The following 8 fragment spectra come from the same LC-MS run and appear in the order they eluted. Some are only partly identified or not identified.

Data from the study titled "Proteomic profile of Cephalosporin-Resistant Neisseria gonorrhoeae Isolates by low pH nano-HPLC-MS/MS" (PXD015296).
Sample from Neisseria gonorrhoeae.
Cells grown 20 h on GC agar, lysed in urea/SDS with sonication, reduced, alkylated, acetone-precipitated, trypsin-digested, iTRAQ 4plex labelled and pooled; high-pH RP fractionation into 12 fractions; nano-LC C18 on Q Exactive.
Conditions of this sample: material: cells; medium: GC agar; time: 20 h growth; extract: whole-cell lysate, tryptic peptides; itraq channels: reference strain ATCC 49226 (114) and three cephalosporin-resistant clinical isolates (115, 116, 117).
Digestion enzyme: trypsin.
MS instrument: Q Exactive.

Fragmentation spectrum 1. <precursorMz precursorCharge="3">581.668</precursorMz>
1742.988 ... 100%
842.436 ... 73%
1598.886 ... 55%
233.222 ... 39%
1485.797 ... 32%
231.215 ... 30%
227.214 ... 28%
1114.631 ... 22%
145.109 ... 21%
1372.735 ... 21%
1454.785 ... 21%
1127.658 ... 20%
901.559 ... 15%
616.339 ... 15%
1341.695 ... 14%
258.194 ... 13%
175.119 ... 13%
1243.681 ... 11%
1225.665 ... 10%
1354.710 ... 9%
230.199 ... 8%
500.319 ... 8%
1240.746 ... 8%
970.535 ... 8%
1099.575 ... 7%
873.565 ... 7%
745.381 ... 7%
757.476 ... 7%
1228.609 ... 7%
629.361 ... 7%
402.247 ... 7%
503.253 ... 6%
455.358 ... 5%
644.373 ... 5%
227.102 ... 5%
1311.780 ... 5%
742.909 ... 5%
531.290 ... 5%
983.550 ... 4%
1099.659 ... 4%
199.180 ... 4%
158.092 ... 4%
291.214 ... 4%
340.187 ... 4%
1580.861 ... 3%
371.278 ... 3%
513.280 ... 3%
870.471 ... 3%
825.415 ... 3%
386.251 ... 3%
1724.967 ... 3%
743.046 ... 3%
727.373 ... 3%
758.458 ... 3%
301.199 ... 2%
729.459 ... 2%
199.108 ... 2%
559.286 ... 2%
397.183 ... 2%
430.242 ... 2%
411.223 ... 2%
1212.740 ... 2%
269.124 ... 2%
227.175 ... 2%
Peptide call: [+144.1021]-LIEEK[+144.1021]PELAQER (99%)
Modifications: an iTRAQ 4-plex tag on the N-terminus and an iTRAQ 4-plex tag on K5
Bond coverage: 10 of 11
Order taken from the database: Q10-E11
Ions assigned: 145.109 [tag ion] | 158.092 [y1-NH3] | 175.119 [y1] | 199.108 [internal-PE-CO] | 227.102 [internal-PE] | 230.199 [a1] | 258.194 [b1] | 340.187 [internal-PEL] | 371.278 [b2] | 402.247 [internal-EK[+144.1021]] | 411.223 [internal-PELA] | 500.319 [b3] | 503.253 [y4] | 513.280 [internal-EEK[+144.1021]-H2O] | 531.290 [internal-EEK[+144.1021]] | 616.339 [y5] | 629.361 [b4] | 644.373 [internal-IEEK[+144.1021]] | 727.373 [y6-H2O] | 745.381 [y6] | 825.415 [y7-NH3] | 842.436 [y7] | 873.565 [a5] | 901.559 [b5] | 1099.659 [a7] | 1114.631 [y8] | 1127.658 [b7] | 1212.740 [a8] | 1225.665 [y9-H2O] | 1240.746 [b8] | 1243.681 [y9] | 1311.780 [b9] | 1354.710 [y10-H2O] | 1372.735 [y10] | 1485.797 [y11] | 1742.988 [precursor]

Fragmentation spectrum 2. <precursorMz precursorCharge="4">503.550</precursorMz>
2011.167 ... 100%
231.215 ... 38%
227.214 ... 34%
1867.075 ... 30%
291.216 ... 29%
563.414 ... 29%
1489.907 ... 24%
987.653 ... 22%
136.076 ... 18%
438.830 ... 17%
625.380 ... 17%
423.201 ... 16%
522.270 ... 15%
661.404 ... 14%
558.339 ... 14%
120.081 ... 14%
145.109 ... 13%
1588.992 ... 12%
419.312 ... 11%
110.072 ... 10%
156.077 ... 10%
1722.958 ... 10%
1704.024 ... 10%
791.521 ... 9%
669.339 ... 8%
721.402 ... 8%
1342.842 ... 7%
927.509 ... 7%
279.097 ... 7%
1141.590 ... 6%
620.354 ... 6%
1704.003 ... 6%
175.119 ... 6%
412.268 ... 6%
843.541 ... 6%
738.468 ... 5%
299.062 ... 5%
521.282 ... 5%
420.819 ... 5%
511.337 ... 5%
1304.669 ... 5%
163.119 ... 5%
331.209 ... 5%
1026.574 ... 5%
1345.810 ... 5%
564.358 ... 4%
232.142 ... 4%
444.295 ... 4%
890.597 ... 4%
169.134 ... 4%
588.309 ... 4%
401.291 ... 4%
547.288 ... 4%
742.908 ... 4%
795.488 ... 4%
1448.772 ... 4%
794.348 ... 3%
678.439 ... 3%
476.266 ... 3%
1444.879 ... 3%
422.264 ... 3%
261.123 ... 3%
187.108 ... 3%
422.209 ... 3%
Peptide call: [+144.1021]-YDVFAQRPVLDK[+144.1021]K[+144.1021] (99%)
Modifications: an iTRAQ 4-plex tag on the N-terminus, an iTRAQ 4-plex tag on K12 and an iTRAQ 4-plex tag on K13
Bond coverage: 10 of 12
Order taken from the database: A5-R7
Ions assigned: 120.081 [immonium F] | 136.076 [immonium Y] | 145.109 [tag ion] | 291.216 [y1] | 331.209 [y3-NH3²⁺] | 423.201 [b2] | 522.270 [b3] | 563.414 [y2] | 661.404 [y3-NH3] | 669.339 [b4] | 678.439 [y3] | 791.521 [y4] | 890.597 [y5] | 987.653 [y6] | 1342.842 [y9] | 1448.772 [b11] | 1489.907 [y10] | 1588.992 [y11] | 1704.003 [y12] | 2011.167 [precursor]

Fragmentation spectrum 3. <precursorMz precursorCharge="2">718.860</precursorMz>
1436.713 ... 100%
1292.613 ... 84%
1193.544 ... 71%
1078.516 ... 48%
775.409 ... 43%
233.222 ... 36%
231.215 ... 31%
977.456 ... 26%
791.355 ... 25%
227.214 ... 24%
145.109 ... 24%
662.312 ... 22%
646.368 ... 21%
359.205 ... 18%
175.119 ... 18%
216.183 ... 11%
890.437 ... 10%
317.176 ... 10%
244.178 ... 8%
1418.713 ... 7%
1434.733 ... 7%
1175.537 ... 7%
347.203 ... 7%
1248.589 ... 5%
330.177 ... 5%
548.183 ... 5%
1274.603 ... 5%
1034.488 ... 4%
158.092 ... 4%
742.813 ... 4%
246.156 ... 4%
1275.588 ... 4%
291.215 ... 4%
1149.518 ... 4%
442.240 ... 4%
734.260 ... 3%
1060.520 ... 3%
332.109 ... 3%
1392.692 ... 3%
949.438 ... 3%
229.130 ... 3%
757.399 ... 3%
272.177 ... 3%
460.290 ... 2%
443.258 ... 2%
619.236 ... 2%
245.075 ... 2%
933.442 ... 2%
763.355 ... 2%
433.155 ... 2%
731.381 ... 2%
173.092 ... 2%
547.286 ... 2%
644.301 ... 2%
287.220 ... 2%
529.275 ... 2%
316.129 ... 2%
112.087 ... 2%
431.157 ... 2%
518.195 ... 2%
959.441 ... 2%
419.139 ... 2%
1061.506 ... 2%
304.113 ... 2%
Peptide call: [+144.1021]-VDTSDEWITAR (99%)
Modifications: an iTRAQ 4-plex tag on the N-terminus
Bond coverage: 9 of 10
Species: Neisseria gonorrhoeae
Order taken from the database: T3-S4
Ions assigned: 112.087 [immonium R-NH3] | 145.109 [tag ion] | 158.092 [y1-NH3] | 173.092 [internal-TA] | 175.119 [y1] | 216.183 [a1] | 229.130 [y2-NH3] | 244.178 [b1] | 245.075 [internal-DE] | 246.156 [y2] | 304.113 [internal-DTS] | 316.129 [internal-EW] | 330.177 [y3-NH3] | 332.109 [internal-SDE] | 347.203 [y3] | 359.205 [b2] | 419.139 [internal-DTSD] | 431.157 [internal-DEW] | 433.155 [internal-TSDE] | 442.240 [b3-H2O] | 443.258 [y4-NH3] | 460.290 [y4] | 529.275 [b4-H2O] | 547.286 [b4] | 644.301 [b5-H2O] | 646.368 [y5] | 662.312 [b5] | 757.399 [y6-H2O] | 763.355 [a6] | 775.409 [y6] | 791.355 [b6] | 890.437 [y7] | 1078.516 [y9] | 1175.537 [y10-H2O] | 1193.544 [y10] | 1436.713 [precursor]

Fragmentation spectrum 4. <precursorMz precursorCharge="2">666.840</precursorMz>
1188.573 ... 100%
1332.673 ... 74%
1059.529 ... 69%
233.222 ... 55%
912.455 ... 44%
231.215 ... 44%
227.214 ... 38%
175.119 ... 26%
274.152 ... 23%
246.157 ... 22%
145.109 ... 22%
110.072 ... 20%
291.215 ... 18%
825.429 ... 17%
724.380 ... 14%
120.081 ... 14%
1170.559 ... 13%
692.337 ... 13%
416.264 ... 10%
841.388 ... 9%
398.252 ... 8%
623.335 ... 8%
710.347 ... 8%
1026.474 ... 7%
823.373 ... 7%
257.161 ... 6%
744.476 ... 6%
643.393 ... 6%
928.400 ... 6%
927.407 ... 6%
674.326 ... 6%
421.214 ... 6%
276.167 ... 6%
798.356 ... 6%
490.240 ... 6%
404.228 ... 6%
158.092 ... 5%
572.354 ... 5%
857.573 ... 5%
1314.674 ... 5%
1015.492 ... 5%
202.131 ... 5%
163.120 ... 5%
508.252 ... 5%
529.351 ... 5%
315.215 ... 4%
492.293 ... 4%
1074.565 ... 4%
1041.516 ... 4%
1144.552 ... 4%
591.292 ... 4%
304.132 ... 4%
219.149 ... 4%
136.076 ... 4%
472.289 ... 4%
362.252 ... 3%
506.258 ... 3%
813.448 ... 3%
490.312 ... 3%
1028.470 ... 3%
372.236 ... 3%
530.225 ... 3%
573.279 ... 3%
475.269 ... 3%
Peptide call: [+144.1021]-EFSTTMAFVR (99%)
Modifications: an iTRAQ 4-plex tag on the N-terminus
Bond coverage: 7 of 9
Order taken from the database: A7-V9
Ions assigned: 120.081 [immonium F] | 145.109 [tag ion] | 158.092 [y1-NH3] | 175.119 [y1] | 246.157 [a1] | 257.161 [y2-NH3] | 274.152 [b1] | 304.132 [internal-TMA] | 404.228 [y3-NH3] | 475.269 [y4-NH3] | 490.240 [b3-H2O] | 492.293 [y4] | 508.252 [b3] | 591.292 [b4-H2O] | 623.335 [y5] | 692.337 [b5-H2O] | 710.347 [b5] | 724.380 [y6] | 823.373 [b6-H2O] | 825.429 [y7] | 841.388 [b6] | 912.455 [y8] | 1041.516 [y9-H2O] | 1059.529 [y9] | 1332.673 [precursor]
Further peaks fit a co-eluting peptide: [+144.1021]-GITINTSHVEYETETR (3+), giving 276.167 [y2] | 315.215 [b2] | 416.264 [b3] | 506.258 [y4] | 643.393 [b5] | 927.407 [y7] | 1026.474 [y8]

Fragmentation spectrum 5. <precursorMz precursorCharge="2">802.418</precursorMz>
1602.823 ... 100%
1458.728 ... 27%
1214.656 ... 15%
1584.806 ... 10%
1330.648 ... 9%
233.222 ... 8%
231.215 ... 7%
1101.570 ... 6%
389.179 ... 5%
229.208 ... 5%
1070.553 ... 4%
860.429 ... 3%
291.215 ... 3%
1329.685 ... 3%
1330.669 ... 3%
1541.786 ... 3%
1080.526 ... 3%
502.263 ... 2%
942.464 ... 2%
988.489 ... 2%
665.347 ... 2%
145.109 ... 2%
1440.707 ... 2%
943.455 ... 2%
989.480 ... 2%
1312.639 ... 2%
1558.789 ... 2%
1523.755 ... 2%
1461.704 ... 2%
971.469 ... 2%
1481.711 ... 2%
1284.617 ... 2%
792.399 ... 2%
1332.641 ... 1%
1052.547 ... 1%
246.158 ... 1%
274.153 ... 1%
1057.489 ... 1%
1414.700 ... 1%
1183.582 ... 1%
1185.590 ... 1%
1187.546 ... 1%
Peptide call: [+144.1021]-ESLEHTLEETK[+144.1021] (60%)
Ions assigned: 145.109 [tag ion] | 246.158 [a1] | 274.153 [b1] | 291.215 [y1]

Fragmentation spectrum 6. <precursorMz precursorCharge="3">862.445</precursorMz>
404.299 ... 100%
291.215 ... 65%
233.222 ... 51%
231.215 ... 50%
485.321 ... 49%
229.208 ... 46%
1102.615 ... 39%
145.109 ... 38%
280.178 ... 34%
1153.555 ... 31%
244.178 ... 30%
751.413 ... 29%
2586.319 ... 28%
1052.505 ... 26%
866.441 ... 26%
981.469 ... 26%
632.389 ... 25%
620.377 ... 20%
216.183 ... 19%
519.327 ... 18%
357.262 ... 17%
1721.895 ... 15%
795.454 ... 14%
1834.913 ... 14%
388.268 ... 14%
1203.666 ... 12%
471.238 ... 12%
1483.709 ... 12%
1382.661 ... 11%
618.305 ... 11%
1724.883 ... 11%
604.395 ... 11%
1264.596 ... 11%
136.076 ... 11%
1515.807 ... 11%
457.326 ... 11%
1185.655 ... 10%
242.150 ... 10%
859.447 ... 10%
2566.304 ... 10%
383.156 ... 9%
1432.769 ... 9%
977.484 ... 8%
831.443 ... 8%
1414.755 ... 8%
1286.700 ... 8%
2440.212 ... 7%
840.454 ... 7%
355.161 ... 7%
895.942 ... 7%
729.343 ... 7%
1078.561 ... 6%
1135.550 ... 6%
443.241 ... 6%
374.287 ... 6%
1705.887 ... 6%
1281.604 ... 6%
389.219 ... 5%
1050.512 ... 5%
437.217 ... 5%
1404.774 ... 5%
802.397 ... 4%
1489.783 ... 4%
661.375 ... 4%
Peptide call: [+144.1021]-K[+144.1021]NTIMEDIANRM[+15.9949]SEEDLK[+144.1021] (85%) / [+144.1021]-K[+144.1021]NTIM[+15.9949]EDIANRMSEEDLK[+144.1021] (5%)
Positional isomers that this scan does not fully resolve.
Modifications: an iTRAQ 4-plex tag on the N-terminus, an iTRAQ 4-plex tag on K1, oxidation on M12 and an iTRAQ 4-plex tag on K18
Bond coverage: 4 of 17
Species: Neisseria gonorrhoeae
Order taken from the database: K1-M12, S13-E15
Ions assigned, taking the likeliest candidate: 145.109 [tag ion] | 291.215 [y1] | 404.299 [y2] | 519.327 [y3] | 604.395 [a3] | 1264.596 [y9-NH3] | 1286.700 [b9-H2O] | 1721.895 [b12]

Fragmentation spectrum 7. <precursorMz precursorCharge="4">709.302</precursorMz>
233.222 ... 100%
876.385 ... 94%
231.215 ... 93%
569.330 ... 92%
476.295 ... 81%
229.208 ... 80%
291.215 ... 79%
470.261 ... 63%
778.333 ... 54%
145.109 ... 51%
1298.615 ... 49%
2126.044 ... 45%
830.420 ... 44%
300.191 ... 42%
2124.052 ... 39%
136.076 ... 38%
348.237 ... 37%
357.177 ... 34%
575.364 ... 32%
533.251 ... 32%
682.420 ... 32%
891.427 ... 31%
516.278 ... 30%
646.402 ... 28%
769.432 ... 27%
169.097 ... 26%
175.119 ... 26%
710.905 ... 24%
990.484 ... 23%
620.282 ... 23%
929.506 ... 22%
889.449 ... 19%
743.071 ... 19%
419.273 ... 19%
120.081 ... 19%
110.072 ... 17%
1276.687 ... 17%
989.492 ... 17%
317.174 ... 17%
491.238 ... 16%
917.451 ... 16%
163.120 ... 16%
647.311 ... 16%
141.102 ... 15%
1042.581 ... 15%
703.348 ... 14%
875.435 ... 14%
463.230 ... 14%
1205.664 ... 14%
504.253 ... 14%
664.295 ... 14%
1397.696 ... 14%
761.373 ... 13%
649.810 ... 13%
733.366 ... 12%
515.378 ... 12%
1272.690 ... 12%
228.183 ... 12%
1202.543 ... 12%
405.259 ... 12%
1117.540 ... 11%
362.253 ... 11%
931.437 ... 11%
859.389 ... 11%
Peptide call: [+144.1021]-MEAGMNLYGNDMDDDTSPLEAGMGR (90%)
Modifications: an iTRAQ 4-plex tag on the N-terminus
Bond coverage: 10 of 24
Order taken from the database: M1-G4, Y8-T16, A21-G24
Ions assigned: 136.076 [immonium Y] | 145.109 [tag ion] | 175.119 [y1] | 491.238 [y5] | 533.251 [b4] | 620.282 [y6] | 664.295 [b5] | 733.366 [y7] | 778.333 [b6] | 830.420 [y8] | 891.427 [b7] | 917.451 [y9]

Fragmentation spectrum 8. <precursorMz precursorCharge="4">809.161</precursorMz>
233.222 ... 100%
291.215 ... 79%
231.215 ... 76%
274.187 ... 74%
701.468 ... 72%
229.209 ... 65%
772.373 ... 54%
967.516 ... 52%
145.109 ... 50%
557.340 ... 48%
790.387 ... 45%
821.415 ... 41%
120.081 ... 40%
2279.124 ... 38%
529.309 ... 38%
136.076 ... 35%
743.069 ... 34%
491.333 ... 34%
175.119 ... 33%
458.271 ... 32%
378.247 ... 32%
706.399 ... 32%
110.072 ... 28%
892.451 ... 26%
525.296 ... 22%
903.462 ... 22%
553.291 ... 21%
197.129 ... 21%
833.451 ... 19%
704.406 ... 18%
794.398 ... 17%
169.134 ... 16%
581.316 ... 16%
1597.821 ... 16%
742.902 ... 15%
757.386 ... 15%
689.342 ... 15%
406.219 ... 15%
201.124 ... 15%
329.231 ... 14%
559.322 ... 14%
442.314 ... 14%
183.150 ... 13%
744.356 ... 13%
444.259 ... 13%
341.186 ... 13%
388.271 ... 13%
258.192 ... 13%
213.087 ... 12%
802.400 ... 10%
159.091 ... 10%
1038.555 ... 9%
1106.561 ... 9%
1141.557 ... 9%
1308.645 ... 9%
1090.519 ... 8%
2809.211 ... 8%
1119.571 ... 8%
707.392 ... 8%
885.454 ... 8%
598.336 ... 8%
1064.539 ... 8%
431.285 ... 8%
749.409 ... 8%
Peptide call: [+144.1021]-AIEAC[+57.0215]TIPVVSGVGHETDFTLADFVADVR (90%)
Modifications: an iTRAQ 4-plex tag on the N-terminus and carbamidomethylation on C5
Bond coverage: 13 of 28
Species: Neisseria gonorrhoeae
Order taken from the database: A1-I2, P8-F19, T20-L21, V25-D27
Ions assigned: 110.072 [immonium H] | 120.081 [immonium F] | 145.109 [tag ion] | 175.119 [y1] | 274.187 [y2] | 329.231 [b2] | 458.271 [b3] | 529.309 [b4] | 559.322 [y5] | 689.342 [b5] | 706.399 [y6] | 772.373 [b6-H2O] | 790.387 [b6] | 821.415 [y7] | 885.454 [b7-H2O] | 892.451 [y8] | 903.462 [b7] | 1064.539 [b19²⁺]
Further peaks fit a co-eluting peptide: [+144.1021]-IALDFEQTGISM[+15.9949]DQQVLEYADPLLSK[+144.1021] (4+), giving 291.215 [y1] | 378.247 [y2] | 442.314 [b3] | 491.333 [y3] | 557.340 [b4] | 701.468 [y5] | 704.406 [b5] | 833.451 [b6]